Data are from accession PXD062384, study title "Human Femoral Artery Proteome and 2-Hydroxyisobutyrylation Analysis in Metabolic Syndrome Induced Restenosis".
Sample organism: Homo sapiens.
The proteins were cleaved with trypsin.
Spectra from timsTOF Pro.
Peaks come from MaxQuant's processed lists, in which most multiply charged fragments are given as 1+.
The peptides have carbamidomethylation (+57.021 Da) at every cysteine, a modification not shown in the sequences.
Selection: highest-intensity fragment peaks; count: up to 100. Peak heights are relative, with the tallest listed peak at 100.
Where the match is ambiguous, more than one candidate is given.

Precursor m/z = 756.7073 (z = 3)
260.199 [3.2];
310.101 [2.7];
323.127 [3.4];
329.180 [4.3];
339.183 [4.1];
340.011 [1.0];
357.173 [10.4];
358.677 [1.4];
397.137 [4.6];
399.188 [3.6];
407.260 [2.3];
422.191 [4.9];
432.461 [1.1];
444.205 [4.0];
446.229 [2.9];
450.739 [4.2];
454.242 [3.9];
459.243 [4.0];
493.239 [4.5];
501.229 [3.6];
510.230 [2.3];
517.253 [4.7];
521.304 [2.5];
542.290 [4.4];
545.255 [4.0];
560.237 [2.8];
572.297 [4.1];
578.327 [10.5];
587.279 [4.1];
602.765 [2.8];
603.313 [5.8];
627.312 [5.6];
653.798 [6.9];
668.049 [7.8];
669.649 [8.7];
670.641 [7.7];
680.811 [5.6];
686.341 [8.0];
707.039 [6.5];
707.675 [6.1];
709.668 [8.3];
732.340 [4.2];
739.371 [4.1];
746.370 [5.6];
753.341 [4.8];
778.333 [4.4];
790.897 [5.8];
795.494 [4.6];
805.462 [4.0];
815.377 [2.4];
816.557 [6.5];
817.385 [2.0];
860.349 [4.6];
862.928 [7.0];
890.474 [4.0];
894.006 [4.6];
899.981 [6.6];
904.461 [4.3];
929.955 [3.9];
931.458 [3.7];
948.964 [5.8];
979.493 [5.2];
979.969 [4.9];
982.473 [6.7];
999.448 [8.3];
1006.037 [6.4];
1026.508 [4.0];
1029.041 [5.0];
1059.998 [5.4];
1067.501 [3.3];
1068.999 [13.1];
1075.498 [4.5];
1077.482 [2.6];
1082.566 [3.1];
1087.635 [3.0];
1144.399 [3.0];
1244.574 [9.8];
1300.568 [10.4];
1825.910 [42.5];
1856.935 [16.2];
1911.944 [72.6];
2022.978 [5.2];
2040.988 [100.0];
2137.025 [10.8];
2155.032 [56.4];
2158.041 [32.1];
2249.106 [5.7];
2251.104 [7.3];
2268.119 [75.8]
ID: unidentified
Neutral mass: 2267.100 Da